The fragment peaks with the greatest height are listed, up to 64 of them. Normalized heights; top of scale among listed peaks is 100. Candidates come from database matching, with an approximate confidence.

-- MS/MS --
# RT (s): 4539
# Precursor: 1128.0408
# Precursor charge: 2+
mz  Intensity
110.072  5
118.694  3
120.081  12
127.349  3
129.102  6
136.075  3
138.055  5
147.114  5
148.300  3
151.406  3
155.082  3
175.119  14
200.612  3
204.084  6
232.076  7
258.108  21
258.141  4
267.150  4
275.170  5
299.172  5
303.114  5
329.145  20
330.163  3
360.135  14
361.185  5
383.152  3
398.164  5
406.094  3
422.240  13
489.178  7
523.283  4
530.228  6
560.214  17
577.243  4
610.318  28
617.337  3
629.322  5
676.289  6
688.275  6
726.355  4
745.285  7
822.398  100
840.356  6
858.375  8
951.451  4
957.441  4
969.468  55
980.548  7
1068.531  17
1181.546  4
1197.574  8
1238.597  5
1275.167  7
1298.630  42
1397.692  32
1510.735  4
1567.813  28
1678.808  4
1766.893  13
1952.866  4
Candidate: AGEAC[Carbamidomethyl]AQGLVTEVFPDSTFQK
Est. probability: 99%
Modified residues: carbamidomethylation on C5; Chemical formula: C98H151N25O34S; Theoretical neutral mass: 2254.0576 Da; Precursor error: +4.2 ppm; Intensity explained: 80%; Backbone bonds with an ion: 17 of 20; Protein's organism: Homo sapiens; Precursor neutral mass: 2254.067 Da; Order not fixed by the main ion series: A1-E3, P15-D16
Interpreted peaks:
120.081 → immonium F
129.102 → y1-H2O
147.114 → y1
232.076 → int(AC[Carbamidomethyl])
258.108 → b3
258.141 → y2-NH3
275.170 → y2
299.172 → int(QGL)
303.114 → int(AC[Carbamidomethyl]A)
329.145 → b4
330.163 → int(VTE)
360.135 → int(C[Carbamidomethyl]AQ)
422.240 → y3
489.178 → b5
523.283 → y4
560.214 → b6
610.318 → y5
676.289 → int(PDSTFQ)
688.275 → b7
745.285 → b8
822.398 → y7
840.356 → b9-H2O
858.375 → b9
951.451 → y8-H2O
957.441 → b10
969.468 → y8
1068.531 → y9
1197.574 → y10
1298.630 → y11
1397.692 → y12
1567.813 → y14
1678.808 → y15-NH3
1766.893 → y16

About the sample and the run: Organism: Homo sapiens. The experiment used HCD for fragmentation.